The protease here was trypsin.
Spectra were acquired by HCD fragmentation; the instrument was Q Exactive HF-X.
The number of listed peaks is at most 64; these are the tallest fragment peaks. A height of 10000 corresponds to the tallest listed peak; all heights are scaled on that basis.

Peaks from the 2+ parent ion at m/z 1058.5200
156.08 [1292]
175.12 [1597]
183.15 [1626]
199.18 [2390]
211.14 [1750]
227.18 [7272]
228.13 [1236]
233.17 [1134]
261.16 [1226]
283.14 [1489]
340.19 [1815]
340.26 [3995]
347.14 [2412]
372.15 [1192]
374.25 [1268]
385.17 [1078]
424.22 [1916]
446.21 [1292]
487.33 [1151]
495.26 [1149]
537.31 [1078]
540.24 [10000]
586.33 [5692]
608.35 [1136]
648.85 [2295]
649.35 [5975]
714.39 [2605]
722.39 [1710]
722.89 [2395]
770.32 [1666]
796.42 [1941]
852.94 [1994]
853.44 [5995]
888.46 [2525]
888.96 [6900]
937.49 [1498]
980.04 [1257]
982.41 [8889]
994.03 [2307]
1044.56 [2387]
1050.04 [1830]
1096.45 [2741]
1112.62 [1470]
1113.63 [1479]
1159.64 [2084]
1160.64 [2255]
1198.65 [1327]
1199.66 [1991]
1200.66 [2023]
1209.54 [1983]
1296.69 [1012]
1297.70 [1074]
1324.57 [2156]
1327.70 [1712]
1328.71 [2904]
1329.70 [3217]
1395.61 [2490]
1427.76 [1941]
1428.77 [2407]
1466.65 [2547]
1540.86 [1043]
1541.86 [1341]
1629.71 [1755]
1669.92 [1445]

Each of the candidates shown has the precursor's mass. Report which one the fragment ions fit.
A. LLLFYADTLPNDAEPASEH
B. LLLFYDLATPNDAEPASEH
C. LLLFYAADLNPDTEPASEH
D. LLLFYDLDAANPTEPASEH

Choice C (LLLFYAADLNPDTEPASEH).

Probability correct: 99%
Peak assignments:
156.08  y1
372.15  y3
540.24  y5
770.32  y7
982.41  y9
1096.45  y10
1209.54  y11
1324.57  y12
1395.61  y13
1466.65  y14
1629.71  y15
227.18  b2
340.26  b3
487.33  b4
1328.71  b12-H2O
199.18  a2
374.25  internal LLF
385.17  internal EPAS
495.26  internal LFYA
537.31  internal LLFY
1329.70  b12-H2O M+1